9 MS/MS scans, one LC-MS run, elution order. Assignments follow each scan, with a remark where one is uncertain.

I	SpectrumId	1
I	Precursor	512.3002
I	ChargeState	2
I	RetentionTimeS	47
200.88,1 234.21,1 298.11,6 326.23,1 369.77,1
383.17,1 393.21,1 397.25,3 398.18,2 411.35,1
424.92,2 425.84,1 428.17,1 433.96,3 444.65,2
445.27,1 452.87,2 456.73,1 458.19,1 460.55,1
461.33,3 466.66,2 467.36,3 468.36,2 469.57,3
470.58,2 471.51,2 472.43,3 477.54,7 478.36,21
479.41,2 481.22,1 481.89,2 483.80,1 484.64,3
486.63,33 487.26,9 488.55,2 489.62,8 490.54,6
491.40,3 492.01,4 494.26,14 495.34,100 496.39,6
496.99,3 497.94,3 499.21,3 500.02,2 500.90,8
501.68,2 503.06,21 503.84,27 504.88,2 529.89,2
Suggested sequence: unknown

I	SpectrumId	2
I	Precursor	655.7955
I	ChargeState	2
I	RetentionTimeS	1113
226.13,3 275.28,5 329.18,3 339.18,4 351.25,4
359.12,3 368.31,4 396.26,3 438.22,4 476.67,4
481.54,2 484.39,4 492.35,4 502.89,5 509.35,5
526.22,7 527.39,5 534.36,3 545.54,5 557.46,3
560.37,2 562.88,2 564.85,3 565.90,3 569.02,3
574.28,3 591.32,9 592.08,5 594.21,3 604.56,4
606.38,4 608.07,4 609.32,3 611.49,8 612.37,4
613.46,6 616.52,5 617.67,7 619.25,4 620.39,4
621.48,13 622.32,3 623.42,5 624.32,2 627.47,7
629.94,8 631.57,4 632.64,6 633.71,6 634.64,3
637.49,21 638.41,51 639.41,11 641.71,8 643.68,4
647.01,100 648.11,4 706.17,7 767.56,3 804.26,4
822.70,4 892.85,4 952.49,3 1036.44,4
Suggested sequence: ENDNADYVDKK (0.65)
Annotation:
275.28,y2
952.49,y8
591.32,y10++
359.12,b3
1036.44,b9
226.13,b2-H2O
526.22,b5-H2O
804.26,b7-H2O
647.01,precursor-H2O++

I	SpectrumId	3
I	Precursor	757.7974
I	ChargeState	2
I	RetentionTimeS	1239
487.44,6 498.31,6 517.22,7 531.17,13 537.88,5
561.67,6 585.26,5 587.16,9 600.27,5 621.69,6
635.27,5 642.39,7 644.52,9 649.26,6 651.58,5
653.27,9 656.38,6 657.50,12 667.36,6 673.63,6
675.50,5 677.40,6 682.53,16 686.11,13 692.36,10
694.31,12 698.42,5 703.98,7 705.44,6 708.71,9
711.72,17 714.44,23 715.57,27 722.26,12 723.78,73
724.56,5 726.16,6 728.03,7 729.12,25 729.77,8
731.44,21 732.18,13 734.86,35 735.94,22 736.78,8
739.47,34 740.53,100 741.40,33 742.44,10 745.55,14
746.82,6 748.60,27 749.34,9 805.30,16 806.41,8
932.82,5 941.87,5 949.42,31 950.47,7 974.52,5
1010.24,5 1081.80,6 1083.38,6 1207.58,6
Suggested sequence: no peptide assigned

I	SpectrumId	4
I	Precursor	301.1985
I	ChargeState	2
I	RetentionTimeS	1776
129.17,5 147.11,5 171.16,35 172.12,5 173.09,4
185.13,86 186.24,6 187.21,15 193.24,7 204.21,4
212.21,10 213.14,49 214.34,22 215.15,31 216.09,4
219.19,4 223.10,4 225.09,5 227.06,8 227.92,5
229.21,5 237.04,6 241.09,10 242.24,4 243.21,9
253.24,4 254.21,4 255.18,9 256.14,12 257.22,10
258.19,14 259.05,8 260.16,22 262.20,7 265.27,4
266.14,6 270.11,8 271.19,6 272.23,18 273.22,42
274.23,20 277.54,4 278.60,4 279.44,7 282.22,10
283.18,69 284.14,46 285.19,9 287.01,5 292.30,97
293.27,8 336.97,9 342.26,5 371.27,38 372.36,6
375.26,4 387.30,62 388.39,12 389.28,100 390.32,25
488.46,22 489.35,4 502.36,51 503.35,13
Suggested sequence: no peptide assigned

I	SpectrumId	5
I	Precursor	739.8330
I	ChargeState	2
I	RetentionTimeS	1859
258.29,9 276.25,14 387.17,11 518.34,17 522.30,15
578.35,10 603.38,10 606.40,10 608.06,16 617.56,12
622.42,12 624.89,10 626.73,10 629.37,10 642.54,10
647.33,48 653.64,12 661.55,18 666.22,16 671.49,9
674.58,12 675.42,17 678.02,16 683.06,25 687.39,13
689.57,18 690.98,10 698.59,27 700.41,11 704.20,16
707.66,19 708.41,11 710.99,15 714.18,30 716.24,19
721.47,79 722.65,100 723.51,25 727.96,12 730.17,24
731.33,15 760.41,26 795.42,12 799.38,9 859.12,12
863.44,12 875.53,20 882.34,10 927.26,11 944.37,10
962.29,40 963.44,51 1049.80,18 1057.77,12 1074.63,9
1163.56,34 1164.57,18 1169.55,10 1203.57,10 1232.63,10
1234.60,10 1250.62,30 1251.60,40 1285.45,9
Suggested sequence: NNSNSSDIELEEK (0.99)
Molecular formula: C58H95N17O28; Stretches of unproven order: N4-S6, E12-K13
Annotation:
276.25,y2
518.34,y4
647.33,y5
760.41,y6
875.53,y7
1163.56,y10
1250.62,y11
683.06,y12++
1074.63,b10
1203.57,b11
387.17,y3-H2O
629.37,y5-H2O
1232.63,y11-H2O
944.37,b9-NH3
1164.57,y10 isotope

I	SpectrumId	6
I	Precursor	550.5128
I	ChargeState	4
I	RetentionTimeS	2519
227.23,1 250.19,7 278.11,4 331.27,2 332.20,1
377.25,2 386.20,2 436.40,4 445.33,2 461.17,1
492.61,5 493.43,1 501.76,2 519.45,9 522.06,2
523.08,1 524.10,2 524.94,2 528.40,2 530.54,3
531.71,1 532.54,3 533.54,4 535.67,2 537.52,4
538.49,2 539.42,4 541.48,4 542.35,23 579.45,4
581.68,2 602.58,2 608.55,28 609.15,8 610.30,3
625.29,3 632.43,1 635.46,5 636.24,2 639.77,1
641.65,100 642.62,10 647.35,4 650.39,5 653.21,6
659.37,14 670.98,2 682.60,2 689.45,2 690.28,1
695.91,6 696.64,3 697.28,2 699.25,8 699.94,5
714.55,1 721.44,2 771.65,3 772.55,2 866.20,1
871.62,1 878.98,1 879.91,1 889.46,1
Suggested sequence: unidentified

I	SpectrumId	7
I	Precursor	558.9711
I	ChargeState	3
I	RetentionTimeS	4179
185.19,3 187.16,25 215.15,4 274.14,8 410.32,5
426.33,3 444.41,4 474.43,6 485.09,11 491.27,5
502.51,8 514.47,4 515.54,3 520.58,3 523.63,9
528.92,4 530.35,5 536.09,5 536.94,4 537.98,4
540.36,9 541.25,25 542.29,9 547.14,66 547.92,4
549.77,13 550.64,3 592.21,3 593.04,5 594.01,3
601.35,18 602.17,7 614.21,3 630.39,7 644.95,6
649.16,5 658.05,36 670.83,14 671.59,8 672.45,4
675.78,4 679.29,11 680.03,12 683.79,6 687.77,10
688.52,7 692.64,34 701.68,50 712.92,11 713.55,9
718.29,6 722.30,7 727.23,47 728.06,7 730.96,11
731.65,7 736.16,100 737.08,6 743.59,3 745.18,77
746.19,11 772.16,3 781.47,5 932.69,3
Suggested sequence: unassigned

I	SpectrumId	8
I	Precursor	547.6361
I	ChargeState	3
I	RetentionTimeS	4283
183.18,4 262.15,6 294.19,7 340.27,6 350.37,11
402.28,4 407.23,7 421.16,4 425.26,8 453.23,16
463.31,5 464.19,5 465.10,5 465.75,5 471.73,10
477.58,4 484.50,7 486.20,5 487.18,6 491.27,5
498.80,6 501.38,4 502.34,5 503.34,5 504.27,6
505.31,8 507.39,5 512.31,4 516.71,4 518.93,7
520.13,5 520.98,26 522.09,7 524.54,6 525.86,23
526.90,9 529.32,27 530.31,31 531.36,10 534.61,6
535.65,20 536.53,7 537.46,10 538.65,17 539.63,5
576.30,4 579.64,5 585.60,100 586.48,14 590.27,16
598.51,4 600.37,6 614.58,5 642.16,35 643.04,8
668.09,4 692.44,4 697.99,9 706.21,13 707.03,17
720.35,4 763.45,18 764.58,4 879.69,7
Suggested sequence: not identified

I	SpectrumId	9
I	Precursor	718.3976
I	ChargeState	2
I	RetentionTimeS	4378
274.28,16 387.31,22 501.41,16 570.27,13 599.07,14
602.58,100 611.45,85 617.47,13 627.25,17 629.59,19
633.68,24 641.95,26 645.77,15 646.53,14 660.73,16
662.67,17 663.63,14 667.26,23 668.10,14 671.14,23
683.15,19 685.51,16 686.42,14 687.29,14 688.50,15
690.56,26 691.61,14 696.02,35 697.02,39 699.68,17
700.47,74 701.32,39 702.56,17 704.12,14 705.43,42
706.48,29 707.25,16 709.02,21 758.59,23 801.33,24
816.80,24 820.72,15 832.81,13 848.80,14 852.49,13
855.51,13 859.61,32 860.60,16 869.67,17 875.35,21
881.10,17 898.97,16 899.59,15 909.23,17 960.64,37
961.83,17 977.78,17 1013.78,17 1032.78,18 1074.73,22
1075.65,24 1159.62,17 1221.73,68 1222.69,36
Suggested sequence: TIFNTTEELLVR (0.85)
Molecular formula: C64H106N16O21; Stretches of unproven order: T1-I2, E8-L9, V11-R12
Annotation:
274.28,y2
387.31,y3
629.59,y5
758.59,y6
859.61,y7
960.64,y8
1074.73,y9
1221.73,y10
602.58,y10-H2O++
611.45,y10++ or y5-H2O
860.60,y7 isotope
961.83,y8 isotope
1222.69,y10 isotope

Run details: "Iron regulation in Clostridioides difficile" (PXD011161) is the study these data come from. Sample organism: Clostridioides difficile 050-P50-2011. The study examines how Clostridioides difficile adapts to iron limitation and what role the ferric uptake regulator Fur plays, using transcriptomics, proteomics and metabolomics. Wild type and a fur mutant were grown in minimal medium with low (0.2 µM) or high (15 µM) iron and harvested in exponential phase. Conditions of this sample: material: cells (cytoplasmic proteome); genotype: wild type; treatment: high iron; dose: 15 µM iron; time: exponential growth phase; medium: Clostridium difficile minimal medium (CDMM). Peptides were generated by digestion with trypsin. Mass spectrometer: LTQ Orbitrap Elite. Fragmentation method: CID. Fragments were measured at unit resolution, so match them within 0.5 m/z.